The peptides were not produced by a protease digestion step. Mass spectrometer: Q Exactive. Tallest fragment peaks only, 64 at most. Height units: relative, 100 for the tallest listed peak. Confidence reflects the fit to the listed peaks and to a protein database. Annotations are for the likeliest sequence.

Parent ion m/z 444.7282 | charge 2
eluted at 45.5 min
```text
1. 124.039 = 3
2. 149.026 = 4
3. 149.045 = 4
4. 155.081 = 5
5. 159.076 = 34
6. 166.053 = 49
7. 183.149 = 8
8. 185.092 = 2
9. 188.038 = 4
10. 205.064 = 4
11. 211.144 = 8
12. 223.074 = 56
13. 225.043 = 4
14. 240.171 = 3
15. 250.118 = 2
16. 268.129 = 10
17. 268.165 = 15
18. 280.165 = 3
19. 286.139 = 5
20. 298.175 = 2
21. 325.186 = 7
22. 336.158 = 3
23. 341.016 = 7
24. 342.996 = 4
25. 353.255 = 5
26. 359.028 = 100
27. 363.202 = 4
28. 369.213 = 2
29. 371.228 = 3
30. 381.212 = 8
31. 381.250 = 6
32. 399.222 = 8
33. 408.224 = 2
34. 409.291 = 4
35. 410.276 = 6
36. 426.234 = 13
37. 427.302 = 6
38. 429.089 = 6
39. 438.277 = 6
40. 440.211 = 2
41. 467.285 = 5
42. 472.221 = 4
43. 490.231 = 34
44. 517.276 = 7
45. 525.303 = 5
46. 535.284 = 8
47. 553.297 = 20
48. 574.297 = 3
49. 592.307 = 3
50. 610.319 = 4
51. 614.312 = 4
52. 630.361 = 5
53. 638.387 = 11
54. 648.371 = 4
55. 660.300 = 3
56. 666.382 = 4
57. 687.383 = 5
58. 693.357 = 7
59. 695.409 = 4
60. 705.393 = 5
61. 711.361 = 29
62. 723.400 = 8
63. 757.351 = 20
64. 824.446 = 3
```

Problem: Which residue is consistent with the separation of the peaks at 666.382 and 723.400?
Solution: A residue mass of 57.021, that of glycine (G), matches the observed gap of 57.018.

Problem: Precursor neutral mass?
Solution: That works out to 887.442 Da: (m/z − 1.00728) × 2.

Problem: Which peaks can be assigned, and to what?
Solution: y2 223.074, y1 166.053, y5 490.231, y2-CH4SO 159.076, y8-CH4SO 711.361, y8-H2O 757.351, b6 553.297, internal PGL 268.165, y5-CH4SO 426.234, a7 638.387, internal PST-H2O 268.129, b8 723.400, b4 399.222, b6-H2O 535.284, a2 183.149, b2 211.144, b4-H2O 381.212, internal PGLG 325.186, internal PST 286.139, a6 525.303, b8-H2O 705.393, a8 695.409, b7 666.382, b7-H2O 648.371, y7-CH4SO 614.312, y2-H2O 205.064, y3 336.158, b3-H2O 280.165, a4 371.228, y7-H2O 660.300, b3 298.175, internal TPGL 369.213, internal PSTPG 440.211

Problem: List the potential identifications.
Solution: {"LPSTPGLGM(ox)": "99%"}

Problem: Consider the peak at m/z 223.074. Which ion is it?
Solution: The ion y2 accounts for m/z 223.074: the last 2 residues (GM), charge 1+.

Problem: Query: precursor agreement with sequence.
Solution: Expected m/z 444.7284; deviation -0.5 ppm.

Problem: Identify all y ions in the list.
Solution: y1, y2, y3 and y5.